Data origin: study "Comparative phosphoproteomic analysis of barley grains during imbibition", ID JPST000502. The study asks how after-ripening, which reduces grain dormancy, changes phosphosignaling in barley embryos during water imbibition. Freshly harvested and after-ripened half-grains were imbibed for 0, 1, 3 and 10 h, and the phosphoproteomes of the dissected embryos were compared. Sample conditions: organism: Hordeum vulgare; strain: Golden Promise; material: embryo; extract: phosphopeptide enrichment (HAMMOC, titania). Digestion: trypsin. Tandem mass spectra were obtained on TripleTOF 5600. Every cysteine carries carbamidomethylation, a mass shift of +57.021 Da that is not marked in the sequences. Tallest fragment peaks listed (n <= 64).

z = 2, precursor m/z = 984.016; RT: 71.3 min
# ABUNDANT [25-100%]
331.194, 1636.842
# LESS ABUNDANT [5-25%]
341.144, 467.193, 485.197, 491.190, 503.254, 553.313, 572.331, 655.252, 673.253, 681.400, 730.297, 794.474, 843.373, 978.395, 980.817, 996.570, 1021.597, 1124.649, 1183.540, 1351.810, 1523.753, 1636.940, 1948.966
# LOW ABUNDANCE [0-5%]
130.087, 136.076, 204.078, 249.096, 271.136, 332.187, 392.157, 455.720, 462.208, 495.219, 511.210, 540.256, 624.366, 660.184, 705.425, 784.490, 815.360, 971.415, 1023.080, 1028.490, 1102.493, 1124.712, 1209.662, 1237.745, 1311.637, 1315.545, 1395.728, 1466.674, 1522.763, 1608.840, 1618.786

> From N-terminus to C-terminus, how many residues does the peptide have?
20 residues.

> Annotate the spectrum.
130.09 (y1-NH3); 331.19 (y3); 341.14 (b3); 467.19 (b5-H2O); 485.20 (b5); 572.33 (y6); 655.25 (b7-H2O); 673.25 (b7); 784.49 (y8); 843.37 (b9); 996.57 (y10); 1124.65 (y11); 1183.54 (b12); 1237.75 (y12); 1351.81 (y14); 1523.75 (b16); 1608.84 (a17); 1636.84 (b17)

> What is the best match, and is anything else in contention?
(pyro)-QQTSGMGGIKPDLVAGIPSK (prob. 0.99)

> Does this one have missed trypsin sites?
None.